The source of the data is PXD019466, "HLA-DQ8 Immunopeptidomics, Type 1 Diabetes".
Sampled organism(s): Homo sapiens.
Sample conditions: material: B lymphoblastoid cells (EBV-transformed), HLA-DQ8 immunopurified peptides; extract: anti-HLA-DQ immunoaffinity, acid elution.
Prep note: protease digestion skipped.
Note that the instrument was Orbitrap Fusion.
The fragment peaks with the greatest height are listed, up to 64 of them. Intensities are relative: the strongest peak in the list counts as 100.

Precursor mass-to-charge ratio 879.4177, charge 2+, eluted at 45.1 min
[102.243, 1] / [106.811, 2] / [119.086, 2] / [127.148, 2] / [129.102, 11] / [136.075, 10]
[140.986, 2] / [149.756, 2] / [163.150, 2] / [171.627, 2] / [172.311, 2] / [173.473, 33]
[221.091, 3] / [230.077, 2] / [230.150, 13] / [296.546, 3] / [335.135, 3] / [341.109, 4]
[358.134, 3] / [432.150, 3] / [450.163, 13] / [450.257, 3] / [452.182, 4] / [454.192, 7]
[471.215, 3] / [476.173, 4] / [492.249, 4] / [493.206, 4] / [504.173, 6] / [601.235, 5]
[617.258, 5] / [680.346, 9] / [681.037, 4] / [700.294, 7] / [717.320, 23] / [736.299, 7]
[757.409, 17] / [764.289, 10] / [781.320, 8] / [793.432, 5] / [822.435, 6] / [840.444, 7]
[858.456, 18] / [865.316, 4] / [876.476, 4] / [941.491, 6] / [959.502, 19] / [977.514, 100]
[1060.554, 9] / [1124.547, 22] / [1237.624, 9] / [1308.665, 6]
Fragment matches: {"y4": 450.257, "y6": 680.346, "y7": 793.432, "y9": 977.514, "y10": 1124.547, "y11": 1237.624, "y12": 1308.665, "b2": 221.091, "b3": 335.135, "b4": 450.163, "b7": 781.320, "y9-H2O": 959.502, "y10-CH4SO": 1060.554, "b4-H2O": 432.150, "b5-NH3": 504.173, "b6-NH3": 617.258, "b7-CH4SO": 717.320, "b7-NH3": 764.289, "int(ND)": 230.077, "int(TK)": 230.150, "int(GNDA)": 358.134, "imm. Y": 136.075}
Candidates: {"YGNDALM(+15.99)PSLTETKTT": 0.99}
Modifications: oxidation on M7 | Elemental formula: C74H120N18O29S | Theoretical neutral mass: 1756.8189 Da | Error: +1.1 ppm | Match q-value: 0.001 | Organism: Homo sapiens | Stretches of unproven order: Y1-G2, P8-S9, T11-E12, T13-T16